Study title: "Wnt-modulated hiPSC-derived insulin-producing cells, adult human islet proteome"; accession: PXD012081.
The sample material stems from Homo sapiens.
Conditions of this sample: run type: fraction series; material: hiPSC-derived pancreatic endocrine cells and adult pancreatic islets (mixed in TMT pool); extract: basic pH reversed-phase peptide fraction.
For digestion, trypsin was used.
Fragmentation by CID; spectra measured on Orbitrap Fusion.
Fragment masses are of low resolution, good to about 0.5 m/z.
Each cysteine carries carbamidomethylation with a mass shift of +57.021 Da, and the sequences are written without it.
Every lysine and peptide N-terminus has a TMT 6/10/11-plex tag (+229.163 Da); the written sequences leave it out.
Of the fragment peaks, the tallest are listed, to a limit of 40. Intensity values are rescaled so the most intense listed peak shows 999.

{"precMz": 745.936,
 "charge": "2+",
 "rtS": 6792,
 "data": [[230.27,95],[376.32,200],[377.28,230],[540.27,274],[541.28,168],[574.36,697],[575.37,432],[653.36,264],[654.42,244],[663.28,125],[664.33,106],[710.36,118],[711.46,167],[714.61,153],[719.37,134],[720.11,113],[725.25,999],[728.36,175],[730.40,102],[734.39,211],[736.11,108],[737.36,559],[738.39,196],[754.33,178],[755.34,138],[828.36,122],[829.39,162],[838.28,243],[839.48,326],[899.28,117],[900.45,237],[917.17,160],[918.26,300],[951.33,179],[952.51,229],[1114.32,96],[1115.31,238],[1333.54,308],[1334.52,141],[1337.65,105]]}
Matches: {"FYLTYPTK": "99%"}
Modified residues: only the fixed ones
Chemical formula: C68[13C]8H113N11[15N]2O17
Theoretical neutral mass: 1489.8586 Da
Share of listed intensity explained: 39%
Stretches of unproven order: P6-T7
Fragment assignments: 376.32 is y1, 574.36 is y3, 737.36 is y4, 838.28 is y5, 951.33 is y6, 1114.32 is y7, 377.28 is b1, 540.27 is b2, 653.36 is b3, 754.33 is b4, 1115.31 is b7, 719.37 is y4-H2O, 899.28 is b5-H2O, 738.39 is y4 13C